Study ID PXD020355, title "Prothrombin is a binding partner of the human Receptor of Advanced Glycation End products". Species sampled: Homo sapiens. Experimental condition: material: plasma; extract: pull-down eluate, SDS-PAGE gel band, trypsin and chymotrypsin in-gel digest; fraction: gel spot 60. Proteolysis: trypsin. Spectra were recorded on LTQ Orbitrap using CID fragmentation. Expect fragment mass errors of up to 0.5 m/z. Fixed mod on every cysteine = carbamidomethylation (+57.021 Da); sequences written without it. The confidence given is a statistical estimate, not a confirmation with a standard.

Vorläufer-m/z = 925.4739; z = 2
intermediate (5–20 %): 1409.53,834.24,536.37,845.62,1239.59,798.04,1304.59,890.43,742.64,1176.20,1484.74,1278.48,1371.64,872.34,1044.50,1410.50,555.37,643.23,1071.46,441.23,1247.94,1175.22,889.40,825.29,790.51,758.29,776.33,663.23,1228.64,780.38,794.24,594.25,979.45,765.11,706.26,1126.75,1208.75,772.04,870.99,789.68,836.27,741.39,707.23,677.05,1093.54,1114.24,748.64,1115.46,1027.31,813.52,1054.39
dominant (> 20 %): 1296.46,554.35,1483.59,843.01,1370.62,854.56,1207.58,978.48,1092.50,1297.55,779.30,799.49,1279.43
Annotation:
y11: 1296.46
b6: 554.35
b14: 1483.59
b16++: 843.01
b13: 1370.62
y15++: 854.56
b12: 1207.58
b10: 978.48
b11: 1092.50
y11 iso1: 1297.55
b8: 779.30
b15++: 799.49
y11-NH3: 1279.43
y12: 1409.53
y14++: 798.04
b9-NH3: 890.43
b14 iso1: 1484.74
y11-H2O: 1278.48
b13 iso1: 1371.64
y7: 872.34
y12 iso1: 1410.50
b6 iso1: 555.37
y5: 643.23
y9: 1071.46
b5: 441.23
b9-H2O: 889.40
y6: 758.29
b8 iso1: 780.38
b10 iso1: 979.45
b12 iso1: 1208.75
b11 iso1: 1093.54
y9-NH3: 1054.39
Potential peptides:
- AALGKLPQQANDYLNSF, near certain
Mods: none | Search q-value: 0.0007 | From protein: Apolipoprotein B-100 (APOB, P04114) | Location: 2113-2129 | Species: Homo sapiens | Measured neutral mass: 1848.933 Da